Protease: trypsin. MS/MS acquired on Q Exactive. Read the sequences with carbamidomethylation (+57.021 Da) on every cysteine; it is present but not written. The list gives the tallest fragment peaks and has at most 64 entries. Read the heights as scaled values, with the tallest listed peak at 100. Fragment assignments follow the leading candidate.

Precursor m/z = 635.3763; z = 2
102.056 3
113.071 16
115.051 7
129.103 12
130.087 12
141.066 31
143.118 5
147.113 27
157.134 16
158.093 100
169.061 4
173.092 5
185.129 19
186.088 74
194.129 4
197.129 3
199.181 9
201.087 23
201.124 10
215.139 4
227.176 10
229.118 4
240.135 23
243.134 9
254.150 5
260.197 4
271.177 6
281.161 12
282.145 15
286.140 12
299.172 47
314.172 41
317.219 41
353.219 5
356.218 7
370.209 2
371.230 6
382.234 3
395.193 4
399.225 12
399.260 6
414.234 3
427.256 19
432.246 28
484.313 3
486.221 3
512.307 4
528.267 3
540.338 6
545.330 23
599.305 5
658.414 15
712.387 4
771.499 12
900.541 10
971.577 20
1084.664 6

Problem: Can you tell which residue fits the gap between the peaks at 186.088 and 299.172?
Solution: Gap: 113.084 | Match: leucine or isoleucine (L/I) | Residue mass: 113.084

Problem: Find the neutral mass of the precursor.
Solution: Using (m/z − 1.00728) × 2, the mass is 1268.738 Da.

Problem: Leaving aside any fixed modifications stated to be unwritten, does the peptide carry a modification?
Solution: No, nothing to report.

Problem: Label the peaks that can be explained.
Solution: 147.113 = y1, 260.197 = y2, 317.219 = y3, 432.246 = y4, 545.330 = y5, 658.414 = y6, 771.499 = y7, 900.541 = y8, 971.577 = y9, 1084.664 = y10, 186.088 = b2, 299.172 = b3, 370.209 = b4, 129.103 = y1-H2O, 130.087 = y1-NH3, 414.234 = y4-H2O, 169.061 = b2-NH3, 281.161 = b3-H2O, 282.145 = b3-NH3, 158.093 = a2, 271.177 = a3, 157.134 = int AL-CO, 173.092 = int AE-CO, 185.129 = int AL, 199.181 = int LI-CO, 201.087 = int AE, 201.124 = int ID-CO, 215.139 = int EL-CO, 227.176 = int LI, 229.118 = int ID, 243.134 = int EL, 286.140 = int IDG, 314.172 = int LAE, 356.218 = int ELI, 399.225 = int IIDG, 427.256 = int LAEL, 102.056 = immonium E

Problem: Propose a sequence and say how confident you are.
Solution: NALAELIIDGIK (99%)

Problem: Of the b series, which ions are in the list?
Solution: b2, b3 and b4.

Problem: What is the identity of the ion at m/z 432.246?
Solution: mz=432.246; ion=y4; description=the last 4 residues (DGIK), charge 1+